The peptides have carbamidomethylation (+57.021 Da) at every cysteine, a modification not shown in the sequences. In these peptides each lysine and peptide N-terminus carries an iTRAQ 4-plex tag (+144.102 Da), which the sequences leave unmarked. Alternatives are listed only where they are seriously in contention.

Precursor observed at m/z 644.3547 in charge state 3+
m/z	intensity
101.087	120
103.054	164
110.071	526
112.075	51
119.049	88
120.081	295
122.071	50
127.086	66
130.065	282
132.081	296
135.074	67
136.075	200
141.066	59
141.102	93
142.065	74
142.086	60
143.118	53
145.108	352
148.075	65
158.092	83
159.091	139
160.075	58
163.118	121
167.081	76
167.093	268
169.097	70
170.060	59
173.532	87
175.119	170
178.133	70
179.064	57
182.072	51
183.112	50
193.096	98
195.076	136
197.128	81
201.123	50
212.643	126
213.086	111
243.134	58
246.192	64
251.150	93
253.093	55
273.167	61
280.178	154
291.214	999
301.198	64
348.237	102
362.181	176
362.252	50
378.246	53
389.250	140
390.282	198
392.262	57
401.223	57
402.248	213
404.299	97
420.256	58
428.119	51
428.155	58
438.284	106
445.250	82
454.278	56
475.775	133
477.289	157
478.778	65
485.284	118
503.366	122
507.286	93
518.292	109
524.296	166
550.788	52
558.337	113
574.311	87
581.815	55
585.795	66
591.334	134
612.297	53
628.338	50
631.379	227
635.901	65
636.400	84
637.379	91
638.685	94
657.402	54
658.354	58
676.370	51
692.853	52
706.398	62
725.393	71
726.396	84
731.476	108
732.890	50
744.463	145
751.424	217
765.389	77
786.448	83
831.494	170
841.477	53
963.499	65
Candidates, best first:
  HLEINPDHSIIETLR | 99%
Theoretical neutral mass: 1930.0394 Da
Matched intensity: 25%
Bond coverage: 10 of 14
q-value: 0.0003
Protein match: Heat shock protein HSP 90-alpha (HSP90AA1, P07900)
Taxon: Homo sapiens
Neutral mass: 1930.042 Da
Residues whose order the peaks leave open: H1-E3, P6-D7, T13-L14
Peak annotations:
- 110.07: Imm-H
- 145.11: cleaved tag
- 158.09: y1-NH3
- 175.12: y1
- 389.25: y3
- 475.78: y8-H2O²⁺
- 518.29: y4
- 524.30: b3
- 550.79: b8²⁺
- 581.82: y10-H2O²⁺
- 585.80: b9-NH3²⁺
- 631.38: y5
- 637.38: b4
- 638.69: p-NH3³⁺
- 744.46: y6
- 751.42: b5
- 831.49: y7
- 963.50: b7

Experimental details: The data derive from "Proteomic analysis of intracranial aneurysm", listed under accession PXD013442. Derived from Homo sapiens. Experimental condition: material: brain vessel tissue; groups in itraq mix: control and three intracranial aneurysm subgroups (pooled). Proteins were digested with trypsin. The mass spectrometer used was LTQ Orbitrap, with HCD as the fragmentation method.